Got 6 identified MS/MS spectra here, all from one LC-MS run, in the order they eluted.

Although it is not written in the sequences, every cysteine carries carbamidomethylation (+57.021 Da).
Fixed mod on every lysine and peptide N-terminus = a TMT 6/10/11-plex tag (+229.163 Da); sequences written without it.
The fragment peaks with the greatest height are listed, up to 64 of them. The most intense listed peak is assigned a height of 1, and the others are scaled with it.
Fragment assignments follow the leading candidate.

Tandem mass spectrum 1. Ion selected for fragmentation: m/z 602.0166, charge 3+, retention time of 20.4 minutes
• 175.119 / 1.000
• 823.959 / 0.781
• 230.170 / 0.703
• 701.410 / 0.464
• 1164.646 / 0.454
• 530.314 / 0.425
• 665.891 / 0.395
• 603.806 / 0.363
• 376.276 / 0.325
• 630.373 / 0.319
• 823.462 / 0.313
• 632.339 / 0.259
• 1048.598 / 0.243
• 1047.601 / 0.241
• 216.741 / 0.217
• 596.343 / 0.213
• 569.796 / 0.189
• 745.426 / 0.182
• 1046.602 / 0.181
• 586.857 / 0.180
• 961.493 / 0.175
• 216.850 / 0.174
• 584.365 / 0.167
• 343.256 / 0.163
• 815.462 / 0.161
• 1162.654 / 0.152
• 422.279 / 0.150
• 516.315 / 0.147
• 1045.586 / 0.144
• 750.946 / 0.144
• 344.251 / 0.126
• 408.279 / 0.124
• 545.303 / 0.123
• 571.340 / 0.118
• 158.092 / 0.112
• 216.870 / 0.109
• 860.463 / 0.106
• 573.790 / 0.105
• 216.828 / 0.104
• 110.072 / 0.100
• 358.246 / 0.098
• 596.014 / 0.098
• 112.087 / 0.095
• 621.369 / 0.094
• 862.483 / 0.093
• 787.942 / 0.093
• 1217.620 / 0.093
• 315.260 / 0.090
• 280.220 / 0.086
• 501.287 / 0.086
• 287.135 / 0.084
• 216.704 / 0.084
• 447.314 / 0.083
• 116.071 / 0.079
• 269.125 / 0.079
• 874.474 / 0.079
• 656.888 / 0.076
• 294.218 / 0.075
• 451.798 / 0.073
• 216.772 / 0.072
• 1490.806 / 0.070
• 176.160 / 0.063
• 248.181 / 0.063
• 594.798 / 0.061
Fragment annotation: {"175.119": "y1+ +R", "545.303": "y5+", "632.339": "y6+ +S", "745.426": "y7+ +I", "874.474": "y8+ +E", "961.493": "y9+ +S", "1217.620": "y11+ +QQ", "294.218": "b1++ +K", "358.246": "b2++ +Q", "422.279": "b3++ +Q", "530.314": "b5++ +SE", "586.857": "b6++ +I", "630.373": "b7++ +S", "665.891": "b8++ +A", "701.410": "b9++ +A", "750.946": "b10++ +V", "815.462": "b11++ +E", "158.092": "y1-NH3+", "287.135": "y2-NH3+", "621.369": "b7-H2O++", "656.888": "b8-H2O++", "596.014": "p-H2O+++", "596.343": "p-NH3+++", "112.087": "immonium R-NH3", "230.170": "whole tag"}
Top hit: KQQSEISAAVER
Confidence: near certain
Other candidates: n/a
Share of listed intensity explained: 48%

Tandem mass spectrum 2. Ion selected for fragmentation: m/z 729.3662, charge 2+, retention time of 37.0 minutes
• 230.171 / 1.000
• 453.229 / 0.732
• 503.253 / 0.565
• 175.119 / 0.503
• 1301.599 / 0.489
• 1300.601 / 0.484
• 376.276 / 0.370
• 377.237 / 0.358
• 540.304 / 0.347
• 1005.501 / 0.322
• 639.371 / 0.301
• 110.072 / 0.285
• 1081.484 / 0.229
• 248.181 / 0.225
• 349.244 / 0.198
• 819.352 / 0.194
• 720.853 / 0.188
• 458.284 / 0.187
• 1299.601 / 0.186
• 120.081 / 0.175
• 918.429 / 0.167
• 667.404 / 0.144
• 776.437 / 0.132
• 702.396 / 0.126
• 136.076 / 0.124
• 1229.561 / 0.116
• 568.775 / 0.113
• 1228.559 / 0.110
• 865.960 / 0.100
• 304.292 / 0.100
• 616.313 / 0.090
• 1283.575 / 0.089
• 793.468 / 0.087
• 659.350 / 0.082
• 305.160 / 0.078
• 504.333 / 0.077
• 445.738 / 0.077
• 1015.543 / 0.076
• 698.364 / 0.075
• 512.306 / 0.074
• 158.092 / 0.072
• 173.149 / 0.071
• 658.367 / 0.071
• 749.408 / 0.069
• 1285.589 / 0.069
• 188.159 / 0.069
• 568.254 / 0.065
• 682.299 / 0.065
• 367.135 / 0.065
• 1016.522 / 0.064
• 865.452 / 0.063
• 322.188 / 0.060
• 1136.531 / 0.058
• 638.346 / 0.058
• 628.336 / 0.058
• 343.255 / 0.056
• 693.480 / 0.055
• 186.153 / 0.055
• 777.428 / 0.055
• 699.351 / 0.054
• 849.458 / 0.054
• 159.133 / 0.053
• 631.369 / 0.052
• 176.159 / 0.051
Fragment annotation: {"175.119": "y1+ +R", "322.188": "y2+ +F", "453.229": "y3+ +M", "568.254": "y4+ +D", "682.299": "y5+ +N", "819.352": "y6+ +H", "918.429": "y7+ +V", "1081.484": "y8+ +Y", "377.237": "b1+ +F", "540.304": "b2+ +Y", "639.371": "b3+ +V", "776.437": "b4+ +H", "445.738": "b5++ +N", "1005.501": "b6+ +D", "503.253": "b6++", "1136.531": "b7+ +M", "568.775": "b7++", "158.092": "y1-NH3+", "305.160": "y2-NH3+", "349.244": "a1+", "512.306": "a2+", "720.853": "p-NH3++", "367.135": "HND internal", "110.072": "immonium H", "120.081": "immonium F", "136.076": "immonium Y", "230.171": "whole tag"}
Top hit: FYVHNDMFR
Confidence: near certain
Other candidates: n/a
Share of listed intensity explained: 60%

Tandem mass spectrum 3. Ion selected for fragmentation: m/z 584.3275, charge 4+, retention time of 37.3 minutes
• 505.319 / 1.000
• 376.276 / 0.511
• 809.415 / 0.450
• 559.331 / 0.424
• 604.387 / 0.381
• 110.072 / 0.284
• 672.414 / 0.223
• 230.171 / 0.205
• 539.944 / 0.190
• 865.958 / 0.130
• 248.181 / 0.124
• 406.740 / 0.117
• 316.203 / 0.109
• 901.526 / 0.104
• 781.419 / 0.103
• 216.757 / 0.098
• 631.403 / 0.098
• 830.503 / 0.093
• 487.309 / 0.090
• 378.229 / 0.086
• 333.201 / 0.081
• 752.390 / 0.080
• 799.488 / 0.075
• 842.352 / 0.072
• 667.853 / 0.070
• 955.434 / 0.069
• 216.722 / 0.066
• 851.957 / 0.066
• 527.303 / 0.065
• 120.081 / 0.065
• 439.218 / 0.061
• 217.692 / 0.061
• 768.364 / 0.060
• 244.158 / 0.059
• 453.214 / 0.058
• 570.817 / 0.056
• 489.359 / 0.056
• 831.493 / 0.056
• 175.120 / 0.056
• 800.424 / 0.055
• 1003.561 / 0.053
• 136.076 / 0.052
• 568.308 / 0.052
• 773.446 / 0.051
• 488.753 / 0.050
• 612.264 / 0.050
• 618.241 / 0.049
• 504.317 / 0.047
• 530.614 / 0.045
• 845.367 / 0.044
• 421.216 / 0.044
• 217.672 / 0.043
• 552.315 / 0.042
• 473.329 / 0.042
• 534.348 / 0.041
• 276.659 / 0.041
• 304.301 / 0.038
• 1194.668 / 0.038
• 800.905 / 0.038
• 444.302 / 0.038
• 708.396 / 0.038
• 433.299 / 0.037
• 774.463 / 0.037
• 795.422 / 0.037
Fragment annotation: {"376.276": "y1+ +K", "505.319": "y2+ +E", "604.387": "y3+ +V", "1003.561": "y7+", "570.817": "y8++ +H", "667.853": "y10++ +GH", "781.419": "y13++ +GAV", "444.302": "b2+ +TL", "559.331": "b3+ +D", "672.414": "b4+ +L", "901.526": "b7+ +TGA", "1194.668": "b10+ +VGH", "752.390": "b13++ +HGD", "809.415": "b14++ +N", "539.944": "b14+++", "865.958": "b15++ +L", "487.309": "y2-H2O+", "244.158": "y2-H2O++", "800.905": "b14-NH3++", "110.072": "immonium H", "230.171": "whole tag"}
Top hit: TLDLTGAVGHHGDNLVEK
Confidence: near certain
Other candidates: n/a
Share of listed intensity explained: 63%

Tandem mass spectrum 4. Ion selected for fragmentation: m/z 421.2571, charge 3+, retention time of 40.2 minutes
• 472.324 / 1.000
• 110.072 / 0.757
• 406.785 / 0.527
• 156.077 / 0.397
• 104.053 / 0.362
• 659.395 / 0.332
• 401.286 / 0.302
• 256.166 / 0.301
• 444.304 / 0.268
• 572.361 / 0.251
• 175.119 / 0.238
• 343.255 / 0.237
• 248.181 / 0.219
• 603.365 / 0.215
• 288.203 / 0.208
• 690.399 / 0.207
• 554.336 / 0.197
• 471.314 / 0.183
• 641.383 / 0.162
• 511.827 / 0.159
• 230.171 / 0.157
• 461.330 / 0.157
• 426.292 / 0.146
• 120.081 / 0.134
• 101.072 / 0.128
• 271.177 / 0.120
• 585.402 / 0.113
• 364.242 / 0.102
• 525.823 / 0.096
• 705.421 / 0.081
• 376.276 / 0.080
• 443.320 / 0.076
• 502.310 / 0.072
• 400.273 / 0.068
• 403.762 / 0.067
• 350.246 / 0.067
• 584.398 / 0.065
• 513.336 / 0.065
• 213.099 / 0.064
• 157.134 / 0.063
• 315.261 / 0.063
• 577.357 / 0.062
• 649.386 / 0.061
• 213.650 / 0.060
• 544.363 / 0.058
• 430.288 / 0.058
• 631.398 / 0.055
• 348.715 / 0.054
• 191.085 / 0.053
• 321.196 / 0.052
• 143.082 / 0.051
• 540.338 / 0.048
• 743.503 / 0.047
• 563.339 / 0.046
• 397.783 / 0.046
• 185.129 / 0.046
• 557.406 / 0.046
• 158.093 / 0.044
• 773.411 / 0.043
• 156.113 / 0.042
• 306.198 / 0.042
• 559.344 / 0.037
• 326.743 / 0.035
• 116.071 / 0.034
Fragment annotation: {"175.119": "y1+ +R", "288.203": "y2+ +I", "401.286": "y3+ +I", "472.324": "y4+ +A", "603.365": "y5+ +M", "690.399": "y6+ +S", "343.255": "b1+ +L", "444.304": "b2+ +T", "572.361": "b3+ +Q", "659.395": "b4+ +S", "158.093": "y1-NH3+", "271.177": "y2-NH3+", "426.292": "b2-H2O+", "641.383": "b4-H2O+", "773.411": "b5-NH3+", "315.261": "a1+", "544.363": "a3+", "631.398": "a4+", "157.134": "AI-CO internal", "185.129": "AI internal", "101.072": "immonium Q", "104.053": "immonium M", "230.171": "whole tag"}
Top hit: LTQSMAIIR
Confidence: near certain
Other candidates: n/a
Share of listed intensity explained: 49%

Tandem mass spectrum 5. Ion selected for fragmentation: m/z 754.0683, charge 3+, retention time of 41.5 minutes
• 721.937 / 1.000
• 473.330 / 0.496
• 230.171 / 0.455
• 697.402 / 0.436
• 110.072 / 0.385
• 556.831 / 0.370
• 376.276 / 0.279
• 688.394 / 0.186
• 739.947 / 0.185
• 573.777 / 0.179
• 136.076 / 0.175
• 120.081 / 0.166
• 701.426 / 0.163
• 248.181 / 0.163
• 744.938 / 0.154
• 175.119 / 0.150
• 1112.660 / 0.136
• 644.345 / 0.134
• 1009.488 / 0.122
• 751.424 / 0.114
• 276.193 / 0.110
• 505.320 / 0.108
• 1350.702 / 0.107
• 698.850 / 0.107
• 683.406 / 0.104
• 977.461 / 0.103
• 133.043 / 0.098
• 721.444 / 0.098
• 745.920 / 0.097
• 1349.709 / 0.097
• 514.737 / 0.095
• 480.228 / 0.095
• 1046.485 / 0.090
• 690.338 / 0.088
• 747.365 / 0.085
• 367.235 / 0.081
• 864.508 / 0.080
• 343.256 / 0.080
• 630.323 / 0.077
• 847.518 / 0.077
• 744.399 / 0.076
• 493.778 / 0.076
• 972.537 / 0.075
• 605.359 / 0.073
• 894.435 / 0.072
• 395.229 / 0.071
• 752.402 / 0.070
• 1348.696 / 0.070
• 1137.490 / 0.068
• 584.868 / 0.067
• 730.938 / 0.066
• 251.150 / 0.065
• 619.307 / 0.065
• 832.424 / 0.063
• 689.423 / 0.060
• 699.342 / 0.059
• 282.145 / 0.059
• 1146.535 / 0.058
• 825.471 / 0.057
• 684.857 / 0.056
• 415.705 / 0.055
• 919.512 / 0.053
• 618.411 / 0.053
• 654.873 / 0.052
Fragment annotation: {"376.276": "y1+ +K", "473.330": "y2+ +P", "751.424": "y4+ +YD", "864.508": "y5+ +I", "1009.488": "b7+", "1146.535": "b8+ +H", "573.777": "b8++", "630.323": "b9++ +L", "698.850": "b10++ +H", "894.435": "b13++ +IYD", "110.072": "immonium H", "136.076": "immonium Y", "230.171": "whole tag"}
Top hit: YLMDEGAHLHIYDPK
Confidence: near certain
Other candidates: n/a
Share of listed intensity explained: 29%

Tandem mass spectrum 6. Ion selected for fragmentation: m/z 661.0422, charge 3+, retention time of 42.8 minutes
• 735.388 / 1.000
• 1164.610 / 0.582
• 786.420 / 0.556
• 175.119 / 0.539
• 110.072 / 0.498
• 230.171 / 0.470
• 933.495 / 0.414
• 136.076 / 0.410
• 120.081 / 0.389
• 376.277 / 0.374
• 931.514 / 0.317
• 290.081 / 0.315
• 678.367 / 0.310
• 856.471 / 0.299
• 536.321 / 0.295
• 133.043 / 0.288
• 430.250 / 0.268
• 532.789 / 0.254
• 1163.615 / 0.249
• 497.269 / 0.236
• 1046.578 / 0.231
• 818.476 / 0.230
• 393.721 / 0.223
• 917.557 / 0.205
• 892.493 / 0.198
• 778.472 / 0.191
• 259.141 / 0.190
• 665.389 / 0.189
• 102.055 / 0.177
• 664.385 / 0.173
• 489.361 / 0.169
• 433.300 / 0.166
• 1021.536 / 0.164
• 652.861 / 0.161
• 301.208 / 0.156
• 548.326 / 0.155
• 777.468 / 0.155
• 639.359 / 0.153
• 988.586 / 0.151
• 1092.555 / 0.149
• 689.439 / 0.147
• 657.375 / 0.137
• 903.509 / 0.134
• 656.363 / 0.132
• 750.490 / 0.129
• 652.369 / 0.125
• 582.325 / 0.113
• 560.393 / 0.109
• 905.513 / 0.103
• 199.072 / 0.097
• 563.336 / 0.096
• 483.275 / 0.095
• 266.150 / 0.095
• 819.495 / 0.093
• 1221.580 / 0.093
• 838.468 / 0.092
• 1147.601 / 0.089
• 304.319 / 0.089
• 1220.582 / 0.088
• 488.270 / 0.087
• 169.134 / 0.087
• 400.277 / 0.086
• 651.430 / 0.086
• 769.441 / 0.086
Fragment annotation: {"376.277": "y1+ +K", "489.361": "y2+ +L", "560.393": "y3+ +A", "689.439": "y4+ +E", "818.476": "y5+ +E", "917.557": "y6+ +V", "988.586": "y7+ +A", "563.336": "y8++ +H", "656.363": "b4+", "769.441": "b5+ +L", "856.471": "b6+ +S", "497.269": "b7++ +H", "532.789": "b8++ +A", "582.325": "b9++ +V", "838.468": "b6-H2O+", "488.270": "b7-H2O++", "1046.578": "b8-H2O+", "102.055": "immonium E", "110.072": "immonium H", "230.171": "whole tag"}
Top hit: SPQNLSHAVEEALK
Confidence: near certain
Other candidates: n/a
Share of listed intensity explained: 29%
Likely also present: AELNEFLTR (2+), giving y1+ 175.119, b2+ 430.250, y4+ 536.321, b4+ 657.375, b5+ 786.420, y7+ 892.493, b6+ 933.495, y8+ 1021.536

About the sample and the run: Species sampled: Rattus norvegicus. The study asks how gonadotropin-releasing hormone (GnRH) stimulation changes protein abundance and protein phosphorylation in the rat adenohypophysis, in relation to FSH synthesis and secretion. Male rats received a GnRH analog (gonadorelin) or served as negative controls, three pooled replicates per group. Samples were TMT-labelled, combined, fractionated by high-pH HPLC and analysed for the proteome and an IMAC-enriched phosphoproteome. Experimental condition: material: adenohypophysis; multiplexed conditions: negative control and GnRH (gonadorelin) treated. The protease here was trypsin. Acquisition: HCD on Q Exactive HF.